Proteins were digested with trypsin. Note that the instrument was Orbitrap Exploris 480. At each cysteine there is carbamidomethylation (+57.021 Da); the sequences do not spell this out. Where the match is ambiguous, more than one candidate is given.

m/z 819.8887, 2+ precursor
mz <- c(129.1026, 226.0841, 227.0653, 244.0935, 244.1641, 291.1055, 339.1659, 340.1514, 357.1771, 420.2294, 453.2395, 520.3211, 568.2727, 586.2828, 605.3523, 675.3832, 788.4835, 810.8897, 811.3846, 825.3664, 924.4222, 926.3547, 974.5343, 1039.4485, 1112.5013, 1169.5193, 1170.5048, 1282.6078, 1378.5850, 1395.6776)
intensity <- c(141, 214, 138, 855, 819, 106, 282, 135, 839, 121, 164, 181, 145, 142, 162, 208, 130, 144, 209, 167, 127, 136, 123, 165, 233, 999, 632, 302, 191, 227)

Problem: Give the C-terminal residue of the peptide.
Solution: Lysine, symbol K.

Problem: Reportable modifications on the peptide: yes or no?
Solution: No reportable modification.

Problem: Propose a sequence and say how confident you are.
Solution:
  QDILGGMVDSYTDPK (0.99)

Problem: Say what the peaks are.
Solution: 244.16 (y2), 825.37 (y7), 924.42 (y8), 1112.50 (y10), 1169.52 (y11), 1282.61 (y12), 1395.68 (y13), 244.09 (b2), 357.18 (b3), 129.10 (y1-H2O), 226.08 (b2-H2O), 227.07 (b2-NH3), 339.17 (b3-H2O), 340.15 (b3-NH3), 453.24 (b4-NH3), 1378.59 (b13-NH3), 810.89 (p-H2O²⁺), 811.38 (p-NH3²⁺)

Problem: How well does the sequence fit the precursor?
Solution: +1.3 ppm, based on a calculated m/z of 819.8876.

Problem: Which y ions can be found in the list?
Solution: y2, y7, y8, y10, y11, y12 and y13.

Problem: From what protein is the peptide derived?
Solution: DNA, SC001 (AO090001000406, Q2UND8, Aspergillus oryzae), residues 61 to 75.